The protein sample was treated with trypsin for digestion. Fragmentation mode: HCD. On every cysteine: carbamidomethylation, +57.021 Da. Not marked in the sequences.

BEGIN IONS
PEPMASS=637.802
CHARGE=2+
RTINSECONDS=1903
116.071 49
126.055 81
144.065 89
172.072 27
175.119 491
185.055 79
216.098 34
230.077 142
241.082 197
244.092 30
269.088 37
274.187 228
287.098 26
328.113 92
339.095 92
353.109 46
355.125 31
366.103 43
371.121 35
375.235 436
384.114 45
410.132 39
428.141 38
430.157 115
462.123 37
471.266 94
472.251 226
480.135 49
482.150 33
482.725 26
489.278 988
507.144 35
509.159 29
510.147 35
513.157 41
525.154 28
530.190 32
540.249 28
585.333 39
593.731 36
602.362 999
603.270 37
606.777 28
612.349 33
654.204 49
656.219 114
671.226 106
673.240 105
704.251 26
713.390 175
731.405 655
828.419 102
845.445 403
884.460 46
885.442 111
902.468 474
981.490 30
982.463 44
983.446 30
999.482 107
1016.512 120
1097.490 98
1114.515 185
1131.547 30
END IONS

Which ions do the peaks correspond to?
175.119 y1+, 274.187 y2+, 375.235 y3+, 489.278 y4+, 602.362 y5+, 731.405 y6+, 845.445 y7+, 902.468 y8+, 1016.512 y9+, 1131.547 y10+, 144.065 b1+, 430.157 b4+, 673.240 b6+, 471.266 y4-H2O+, 472.251 y4-NH3+, 585.333 y5-NH3+, 713.390 y6-H2O+, 828.419 y7-NH3+, 884.460 y8-H2O+, 885.442 y8-NH3+, 999.482 y9-NH3+, 1114.515 y10-NH3+, 241.082 b2-H2O+, 355.125 b3-H2O+, 656.219 b6-NH3+, 116.071 a1+, 172.072 internal NG, 216.098 internal NT, 230.077 internal DN, 244.092 internal NE, 287.098 internal DNG

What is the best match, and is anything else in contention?
#1 [Acetyl]-TDNGNELNTVR, 99%

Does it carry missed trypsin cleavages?
Zero missed sites.